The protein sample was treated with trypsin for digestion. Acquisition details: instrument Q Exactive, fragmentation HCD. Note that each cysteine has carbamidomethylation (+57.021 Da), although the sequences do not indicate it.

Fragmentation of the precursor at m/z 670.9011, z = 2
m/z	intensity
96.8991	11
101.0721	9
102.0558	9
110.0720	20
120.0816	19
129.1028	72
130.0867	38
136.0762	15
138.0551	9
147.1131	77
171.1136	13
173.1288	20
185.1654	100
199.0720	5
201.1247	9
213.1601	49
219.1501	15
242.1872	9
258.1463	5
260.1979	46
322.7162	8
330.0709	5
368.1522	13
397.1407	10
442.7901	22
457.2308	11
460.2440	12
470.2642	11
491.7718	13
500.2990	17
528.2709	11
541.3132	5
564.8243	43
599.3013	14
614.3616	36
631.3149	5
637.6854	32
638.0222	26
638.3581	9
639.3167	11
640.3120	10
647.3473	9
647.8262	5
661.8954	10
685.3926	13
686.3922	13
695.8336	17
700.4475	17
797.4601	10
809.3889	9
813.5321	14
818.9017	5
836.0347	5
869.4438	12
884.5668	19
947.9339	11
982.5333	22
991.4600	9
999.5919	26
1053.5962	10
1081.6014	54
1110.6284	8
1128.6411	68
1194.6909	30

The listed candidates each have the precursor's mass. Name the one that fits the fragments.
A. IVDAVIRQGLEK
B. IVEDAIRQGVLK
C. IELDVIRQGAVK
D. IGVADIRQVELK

B

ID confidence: 99%
Peak labels: 101.0721 = imm Q | 102.0558 = imm E | 129.1028 = y1-H2O | 130.0867 = y1-NH3 | 147.1131 = y1 | 185.1654 = a2 | 213.1601 = b2 | 242.1872 = y2-H2O | 260.1979 = y2 | 442.7901 = y8(2+) | 457.2308 = b4 | 491.7718 = b9(2+) | 500.2990 = y9(2+) | 528.2709 = b5 | 541.3132 = b10(2+) | 564.8243 = y10(2+) | 614.3616 = y11(2+) | 661.8954 = parent-H2O(2+) | 700.4475 = y6 | 797.4601 = b7 | 813.5321 = y7 | 884.5668 = y8 | 982.5333 = b9 | 999.5919 = y9 | 1081.6014 = b10 | 1110.6284 = y10-H2O | 1128.6411 = y10 | 1194.6909 = b11